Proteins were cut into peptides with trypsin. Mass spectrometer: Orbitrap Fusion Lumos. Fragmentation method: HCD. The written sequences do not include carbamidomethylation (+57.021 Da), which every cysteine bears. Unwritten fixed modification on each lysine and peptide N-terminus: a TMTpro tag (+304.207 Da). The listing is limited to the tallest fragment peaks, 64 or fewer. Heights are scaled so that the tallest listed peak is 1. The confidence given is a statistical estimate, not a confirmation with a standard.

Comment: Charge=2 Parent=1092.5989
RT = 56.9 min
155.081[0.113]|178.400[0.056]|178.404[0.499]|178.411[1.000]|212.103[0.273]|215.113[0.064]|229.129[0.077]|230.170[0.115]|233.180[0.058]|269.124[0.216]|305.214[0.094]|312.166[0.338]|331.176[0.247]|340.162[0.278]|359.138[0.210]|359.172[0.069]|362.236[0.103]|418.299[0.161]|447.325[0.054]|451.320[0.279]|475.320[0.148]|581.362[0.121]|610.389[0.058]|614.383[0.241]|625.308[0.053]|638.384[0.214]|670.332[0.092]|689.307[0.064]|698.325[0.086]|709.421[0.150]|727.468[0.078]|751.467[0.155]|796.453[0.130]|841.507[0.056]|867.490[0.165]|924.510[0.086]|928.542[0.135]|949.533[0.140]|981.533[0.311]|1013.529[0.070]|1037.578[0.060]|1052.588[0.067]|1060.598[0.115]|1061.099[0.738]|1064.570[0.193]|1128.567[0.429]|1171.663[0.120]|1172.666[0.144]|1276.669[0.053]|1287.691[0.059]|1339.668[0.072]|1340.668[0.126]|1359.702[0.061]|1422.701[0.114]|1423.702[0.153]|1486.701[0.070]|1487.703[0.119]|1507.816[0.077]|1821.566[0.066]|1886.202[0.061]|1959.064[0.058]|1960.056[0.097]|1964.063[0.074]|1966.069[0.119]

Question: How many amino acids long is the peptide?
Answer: The peptide is 14 residues long.

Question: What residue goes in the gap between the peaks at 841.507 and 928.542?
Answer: Spacing 87.035 -> serine (S), residue mass 87.032.

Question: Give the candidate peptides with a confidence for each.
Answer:
- GLYLM(+15.99)DGSVSNIYK (99%)

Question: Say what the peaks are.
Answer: 451.320 [y1 +K], 614.383 [y2 +Y], 727.468 [y3 +I], 841.507 [y4 +N], 928.542 [y5 +S], 1171.663 [y8 +GSV], 362.236 [b1 +G], 475.320 [b2 +L], 638.384 [b3 +Y], 751.467 [b4 +L], 1013.529 [b6 +M(+15.99)D], 949.533 [b6-CH4SO], 447.325 [a2], 610.389 [a3], 1060.598 [precursor-CH4SO++], 305.214 [intact tag], 1172.666 [y8 13C]

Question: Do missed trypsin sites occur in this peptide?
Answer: Missed cleavages: none.

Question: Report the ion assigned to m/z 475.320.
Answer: The peak at m/z 475.320 comes from b2, that is, the first 2 residues (GL), charge 1+.

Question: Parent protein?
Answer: Cytoplasmic FMR1-interacting protein 1 (CYFIP1, Q7L576), residues 270 to 283.